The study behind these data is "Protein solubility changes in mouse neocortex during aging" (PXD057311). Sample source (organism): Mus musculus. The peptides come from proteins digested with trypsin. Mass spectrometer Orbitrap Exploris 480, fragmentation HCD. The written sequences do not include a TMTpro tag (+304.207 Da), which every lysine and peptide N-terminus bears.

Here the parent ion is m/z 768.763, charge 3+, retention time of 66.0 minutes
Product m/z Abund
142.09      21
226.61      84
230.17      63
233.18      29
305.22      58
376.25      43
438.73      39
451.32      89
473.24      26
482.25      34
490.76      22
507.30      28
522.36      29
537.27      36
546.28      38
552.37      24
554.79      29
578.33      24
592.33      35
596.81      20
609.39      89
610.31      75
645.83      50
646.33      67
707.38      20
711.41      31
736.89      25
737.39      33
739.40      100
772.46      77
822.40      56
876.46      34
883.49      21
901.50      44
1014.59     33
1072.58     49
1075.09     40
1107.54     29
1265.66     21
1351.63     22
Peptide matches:
- AMAEDLGDQDKAK, probability 0.99
PTMs: only the fixed ones; Calculated monoisotopic mass: 2303.2613 Da; Explained intensity: 22%; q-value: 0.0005; Source protein: RNA polymerase-associated protein RTF1 homolog (Rtf1, A2AQ19); Location: 526-538; Species: Mus musculus; Order not shown by the fragments: L6-D8, Q9-K11
Fragment matches:
- 451.32: y1
- 305.22: cleaved tag
- 822.40: b5
- 376.25: b1
- 522.36: y2
- 1107.54: b8
- 507.30: b2
- 578.33: b3
- 707.38: b4